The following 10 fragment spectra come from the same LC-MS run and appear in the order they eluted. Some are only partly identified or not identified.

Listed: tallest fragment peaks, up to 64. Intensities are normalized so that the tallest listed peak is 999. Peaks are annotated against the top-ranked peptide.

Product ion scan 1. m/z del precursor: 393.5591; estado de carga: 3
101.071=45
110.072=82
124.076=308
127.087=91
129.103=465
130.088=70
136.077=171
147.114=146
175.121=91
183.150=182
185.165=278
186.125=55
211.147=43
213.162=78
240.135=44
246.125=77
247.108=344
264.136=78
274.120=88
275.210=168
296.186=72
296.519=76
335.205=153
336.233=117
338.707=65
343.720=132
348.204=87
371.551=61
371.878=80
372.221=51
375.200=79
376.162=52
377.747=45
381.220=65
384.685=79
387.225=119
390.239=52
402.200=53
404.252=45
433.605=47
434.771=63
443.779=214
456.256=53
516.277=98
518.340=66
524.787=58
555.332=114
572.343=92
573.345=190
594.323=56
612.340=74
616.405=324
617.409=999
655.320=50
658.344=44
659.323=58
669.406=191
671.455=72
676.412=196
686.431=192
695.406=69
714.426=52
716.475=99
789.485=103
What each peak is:
147.114,y1 +K
275.210,y2 +K
390.239,y3 +D
518.340,y4 +K
676.412,y6 +SA
338.707,y6 2+
789.485,y7 +L
443.779,y8 2+ +P
296.186,y8 3+
516.277,b9 2+
129.103,y1-H2O
130.088,y1-NH3
372.221,y3-H2O
572.343,y5-NH3
434.771,y8-H2O 2+
274.120,b2-H2O
101.071,a1
264.136,a2
387.225,precursor-H2O 3+
402.200,int SAKD
612.340,int PLSAKD
136.077,imm(Y)
296.519,y8 3+ isotope
573.345,y5-NH3 isotope
Top candidate: QYPLSAKDKK at M+1 (secure)
Source protein: Inosine-5'-monophosphate dehydrogenase (guaB, A0A1M6CIL3)

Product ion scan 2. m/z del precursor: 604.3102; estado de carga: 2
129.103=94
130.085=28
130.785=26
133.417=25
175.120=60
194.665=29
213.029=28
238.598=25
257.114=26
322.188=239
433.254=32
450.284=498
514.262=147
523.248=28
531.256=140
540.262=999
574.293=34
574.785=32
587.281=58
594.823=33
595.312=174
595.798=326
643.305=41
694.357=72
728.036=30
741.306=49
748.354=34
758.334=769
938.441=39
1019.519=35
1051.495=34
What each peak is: no assignments
Top candidate: none found

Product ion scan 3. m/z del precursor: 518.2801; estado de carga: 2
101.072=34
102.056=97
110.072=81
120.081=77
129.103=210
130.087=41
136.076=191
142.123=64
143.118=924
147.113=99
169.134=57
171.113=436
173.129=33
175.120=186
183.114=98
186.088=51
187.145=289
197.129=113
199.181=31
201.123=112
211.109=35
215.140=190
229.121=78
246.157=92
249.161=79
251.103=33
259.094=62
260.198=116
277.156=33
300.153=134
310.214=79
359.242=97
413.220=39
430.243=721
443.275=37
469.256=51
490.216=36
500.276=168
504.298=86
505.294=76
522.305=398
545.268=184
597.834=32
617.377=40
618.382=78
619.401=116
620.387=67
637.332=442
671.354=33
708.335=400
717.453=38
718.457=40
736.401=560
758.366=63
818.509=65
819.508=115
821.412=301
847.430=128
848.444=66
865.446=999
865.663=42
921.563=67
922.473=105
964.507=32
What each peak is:
175.120,y1 +R
246.157,y2 +A
359.242,y3 +L
522.305,y4 +Y
637.332,y5 +D
736.401,y6 +V
865.446,y7 +E
964.507,y8 +V
171.113,b2 +AV
300.153,b3 +E
504.298,y4-H2O
847.430,y7-H2O
143.118,a2
201.123,int VE-CO
211.109,int VE-H2O
229.121,int VE
249.161,int YL-CO
277.156,int YL
102.056,imm(E)
136.076,imm(Y)
Top candidate: AVEVDYLAR (secure)
Source protein: Aminodeoxyfutalosine synthase (mqnE, A0A1M6J679)

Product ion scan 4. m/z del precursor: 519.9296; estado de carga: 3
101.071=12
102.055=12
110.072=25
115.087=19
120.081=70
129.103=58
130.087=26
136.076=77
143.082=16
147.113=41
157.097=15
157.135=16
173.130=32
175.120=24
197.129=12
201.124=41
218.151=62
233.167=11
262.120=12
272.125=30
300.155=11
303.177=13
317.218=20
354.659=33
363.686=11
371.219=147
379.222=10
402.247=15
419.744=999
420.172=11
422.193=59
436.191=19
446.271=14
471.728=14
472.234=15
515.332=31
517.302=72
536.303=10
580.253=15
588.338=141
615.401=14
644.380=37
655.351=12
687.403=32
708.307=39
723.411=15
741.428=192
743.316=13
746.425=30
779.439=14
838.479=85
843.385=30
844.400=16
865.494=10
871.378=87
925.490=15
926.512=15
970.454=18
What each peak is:
147.113,y1 +K
218.151,y2 +A
317.218,y3 +V
517.302,y5 +AE
588.338,y6 +A
687.403,y7 +V
708.307,b7
354.659,b7 2+
871.378,b8 +Y
436.191,b8 2+
970.454,b9 +V
129.103,y1-H2O
130.087,y1-NH3
201.124,y2-NH3
101.071,a2
843.385,a8
272.125,int AAE
300.155,int AEV
102.055,imm(E)
110.072,imm(H)
120.081,imm(F)
136.076,imm(Y)
Top candidate: GAT[Dehydrated]PHFDYVAAEVAK (uncertain) or GATPHFD[Dehydrated]YVAAEVAK (outside chance)

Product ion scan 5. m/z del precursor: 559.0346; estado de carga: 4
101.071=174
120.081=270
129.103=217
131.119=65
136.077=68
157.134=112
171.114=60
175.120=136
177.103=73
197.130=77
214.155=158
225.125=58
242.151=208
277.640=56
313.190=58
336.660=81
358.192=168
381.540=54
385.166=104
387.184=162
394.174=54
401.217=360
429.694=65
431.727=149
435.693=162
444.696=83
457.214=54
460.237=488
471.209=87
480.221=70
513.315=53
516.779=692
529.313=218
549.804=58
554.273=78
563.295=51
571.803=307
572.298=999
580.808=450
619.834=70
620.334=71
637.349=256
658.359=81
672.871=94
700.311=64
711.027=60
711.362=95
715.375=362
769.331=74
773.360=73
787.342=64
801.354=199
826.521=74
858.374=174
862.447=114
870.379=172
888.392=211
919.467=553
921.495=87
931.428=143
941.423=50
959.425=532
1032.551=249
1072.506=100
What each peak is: no assignments
Top candidate: none found

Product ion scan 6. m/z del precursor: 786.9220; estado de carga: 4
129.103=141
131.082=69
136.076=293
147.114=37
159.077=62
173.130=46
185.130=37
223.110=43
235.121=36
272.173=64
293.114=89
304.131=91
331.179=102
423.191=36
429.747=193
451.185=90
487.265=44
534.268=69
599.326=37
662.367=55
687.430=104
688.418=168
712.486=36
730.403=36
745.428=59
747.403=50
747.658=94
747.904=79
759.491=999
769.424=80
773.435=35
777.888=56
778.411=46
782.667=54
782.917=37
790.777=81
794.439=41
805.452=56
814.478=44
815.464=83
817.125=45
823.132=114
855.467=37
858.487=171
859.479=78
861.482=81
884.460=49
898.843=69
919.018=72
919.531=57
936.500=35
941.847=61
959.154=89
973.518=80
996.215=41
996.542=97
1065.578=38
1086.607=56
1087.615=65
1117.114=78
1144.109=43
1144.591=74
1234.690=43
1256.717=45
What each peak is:
147.114,y1 +K
534.268,y4 +GQW[Oxidation]
662.367,y5 +K
858.487,y7 +PV
429.747,y7 2+
973.518,y8 +D
487.265,y8 2+
1086.607,y9 +I
1256.717,y11 +GL
919.018,y16 2+
1117.114,y20 2+
790.777,y21 3+ +H
823.132,y22 3+ +P
898.843,y24 3+ +IN
941.847,y25 3+ +E
996.215,y26 3+ +Y
747.403,y26 4+
159.077,b2 +AS
451.185,b4 +YE
1144.109,b21 2+
129.103,y1-H2O
331.179,y2-H2O
805.452,y14-NH3 2+
304.131,b3-H2O
131.082,a2
423.191,a4
782.667,precursor-NH3 4+
136.076,imm(Y)
747.658,y26 4+ isotope
747.904,y26 4+ 2nd isotope
782.917,precursor-NH3 4+ isotope
996.542,y26 3+ isotope
1087.615,y9 isotope
Top candidate: ASYEINPHGPNQPIKLEGLIDPVKGQW[Oxidation]K (favoured)

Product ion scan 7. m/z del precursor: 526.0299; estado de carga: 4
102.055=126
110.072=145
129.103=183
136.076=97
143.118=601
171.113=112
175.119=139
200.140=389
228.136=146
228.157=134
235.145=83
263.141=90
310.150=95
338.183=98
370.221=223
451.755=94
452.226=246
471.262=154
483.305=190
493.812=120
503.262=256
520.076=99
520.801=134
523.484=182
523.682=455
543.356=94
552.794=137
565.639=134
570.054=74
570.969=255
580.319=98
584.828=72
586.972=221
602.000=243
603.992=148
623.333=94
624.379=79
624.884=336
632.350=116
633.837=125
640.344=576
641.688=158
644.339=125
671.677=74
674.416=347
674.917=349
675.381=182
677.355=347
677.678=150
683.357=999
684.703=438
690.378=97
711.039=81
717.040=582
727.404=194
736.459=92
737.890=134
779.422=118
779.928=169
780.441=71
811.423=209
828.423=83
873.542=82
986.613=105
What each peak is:
175.119,y1 +R
503.262,y8 2+
552.794,y9 2+ +V
737.890,y12 2+ +LEQ
811.423,y13 2+ +F
586.972,y14 3+ +H
644.339,y16 3+ +AT
171.113,b2 +GI
471.262,y8-CH4SO 2+
520.801,y9-CH4SO 2+
779.422,y13-CH4SO 2+
143.118,a2
102.055,imm(E)
110.072,imm(H)
779.928,y13-CH4SO 2+ isotope
Top candidate: GIATHFLEQVGD[Methyl]REM[Oxidation]LVR (outside chance) or GIATHFLEQVGDRE[Methyl]M[Oxidation]LVR (outside chance) or GIATHFLEQVGDR[Methyl]EM[Oxidation]LVR (outside chance)

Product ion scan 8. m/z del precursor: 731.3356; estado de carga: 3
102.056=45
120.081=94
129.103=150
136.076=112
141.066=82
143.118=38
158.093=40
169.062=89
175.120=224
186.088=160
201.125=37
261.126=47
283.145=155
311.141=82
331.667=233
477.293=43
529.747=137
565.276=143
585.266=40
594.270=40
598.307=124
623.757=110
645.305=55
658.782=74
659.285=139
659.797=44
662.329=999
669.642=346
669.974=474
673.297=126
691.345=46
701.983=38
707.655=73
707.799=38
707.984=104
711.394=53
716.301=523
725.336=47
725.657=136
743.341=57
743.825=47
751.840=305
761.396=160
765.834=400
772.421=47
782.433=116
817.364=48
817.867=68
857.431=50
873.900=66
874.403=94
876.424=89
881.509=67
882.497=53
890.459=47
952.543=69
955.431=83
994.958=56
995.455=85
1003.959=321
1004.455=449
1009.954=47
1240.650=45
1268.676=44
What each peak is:
175.120,y1 +R
565.276,y5
662.329,y6 +P
331.667,y6 2+
761.396,y7 +V
876.424,y8 +D
743.825,y12 2+
817.364,y13 2+ +F
873.900,y14 2+ +I
955.431,y15 2+ +Y
1003.959,y16 2+ +P
669.642,y16 3+
707.655,y17 3+ +N
186.088,b2 +AN
283.145,b3 +P
594.270,b9 2+
716.301,b11 2+ +ED
765.834,b12 2+ +V
645.305,y6-NH3
994.958,y16-H2O 2+
995.455,y16-NH3 2+
169.062,b2-NH3
585.266,b9-H2O 2+
707.799,b11-NH3 2+
158.093,a2
725.336,precursor-H2O 3+
725.657,precursor-NH3 3+
261.126,int PY
102.056,imm(E)
120.081,imm(F)
136.076,imm(Y)
669.974,y16 3+ isotope
707.984,y17 3+ isotope
817.867,y13 2+ isotope
874.403,y14 2+ isotope
1004.455,y16 2+ isotope
Top candidate: ANPYIFWKEEDVPGGFER, carrying a potassium ion in place of a proton (+37.956 Da) at an undetermined site (probable)
Source protein: Dissimilatory sulfite reductase alpha subunit (SAMN02745219_00872, A0A1M6D9M2)

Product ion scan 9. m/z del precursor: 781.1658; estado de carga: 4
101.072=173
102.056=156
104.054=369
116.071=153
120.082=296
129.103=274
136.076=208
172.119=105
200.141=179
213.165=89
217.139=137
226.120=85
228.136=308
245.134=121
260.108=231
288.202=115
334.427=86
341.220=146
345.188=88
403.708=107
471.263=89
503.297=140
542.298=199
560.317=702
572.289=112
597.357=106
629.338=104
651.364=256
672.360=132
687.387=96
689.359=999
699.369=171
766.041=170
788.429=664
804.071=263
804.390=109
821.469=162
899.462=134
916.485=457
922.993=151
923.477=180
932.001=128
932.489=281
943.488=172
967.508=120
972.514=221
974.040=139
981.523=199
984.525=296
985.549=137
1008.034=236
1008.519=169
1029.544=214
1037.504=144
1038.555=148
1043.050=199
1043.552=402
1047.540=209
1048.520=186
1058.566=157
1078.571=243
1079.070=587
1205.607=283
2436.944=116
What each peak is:
288.202,y2 +LR
503.297,y4 +SQ
560.317,y5 +G
689.359,y6 +T[Formyl]
345.188,y6 2+
788.429,y7 +V
916.485,y8 +Q
1047.540,y9 +M
228.136,b2 +QV
341.220,b3 +L
932.001,b17 2+
981.523,b18 2+ +V
899.462,y8-NH3
572.289,y10-NH3 2+
1008.034,y18-NH3 2+
471.263,b4-NH3
542.298,b5-NH3
943.488,b9-H2O
922.993,b17-H2O 2+
923.477,b17-NH3 2+
972.514,b18-H2O 2+
1029.544,b19-NH3 2+
101.072,a1
200.141,a2
217.139,int LM-CO
245.134,int LM
260.108,int MQ
102.056,imm(E)
104.054,imm(M)
120.082,imm(F)
Top candidate: QVLFAVSTDETRPIFTGVLMQVT[Formyl]GSQLR (uncertain)

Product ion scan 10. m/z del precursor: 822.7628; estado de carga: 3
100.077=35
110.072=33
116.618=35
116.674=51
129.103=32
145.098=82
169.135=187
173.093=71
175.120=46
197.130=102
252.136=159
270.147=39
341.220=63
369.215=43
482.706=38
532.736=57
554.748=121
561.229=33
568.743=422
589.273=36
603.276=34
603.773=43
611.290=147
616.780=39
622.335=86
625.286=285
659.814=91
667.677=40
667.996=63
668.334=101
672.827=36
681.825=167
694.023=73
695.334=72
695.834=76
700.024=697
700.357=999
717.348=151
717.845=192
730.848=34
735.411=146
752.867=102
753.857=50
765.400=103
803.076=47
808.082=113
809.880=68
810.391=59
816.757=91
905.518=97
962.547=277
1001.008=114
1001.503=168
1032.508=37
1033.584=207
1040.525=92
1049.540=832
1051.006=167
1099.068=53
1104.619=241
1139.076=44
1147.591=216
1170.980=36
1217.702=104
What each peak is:
175.120,y1 +R
622.335,y5
735.411,y6 +I
905.518,y8 +GL
962.547,y9 +G
1033.584,y10 +A
1104.619,y11 +A
1217.702,y12 +I
1001.008,y18 2+
1049.540,y19 2+ +P
1099.068,y20 2+ +V
1147.591,y21 2+ +P
765.400,y21 3+
173.093,b2 +AT
270.147,b3 +P
369.215,b4 +V
1040.525,y19-H2O 2+
1139.076,y21-NH3 2+
252.136,b3-H2O
145.098,a2
341.220,a4
816.757,precursor-H2O 3+
1001.503,y18 2+ isotope
Top candidate: ATPVPPFMQEIIAAGGLINYVAR, carrying a potassium ion in place of a proton (+37.956 Da) at an undetermined site (probable)

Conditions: Sample origin: Desulfofundulus sp. TPOSR. Sample conditions: strain: TPOSR (DSM 110707); genome: GCF_011393055.1; material: cells; treatment: lactate (20 mM) as electron donor; time: mid-exponential phase. The peptides result from digestion with trypsin. The instrument was Orbitrap Exploris 480, and the fragmentation method was HCD.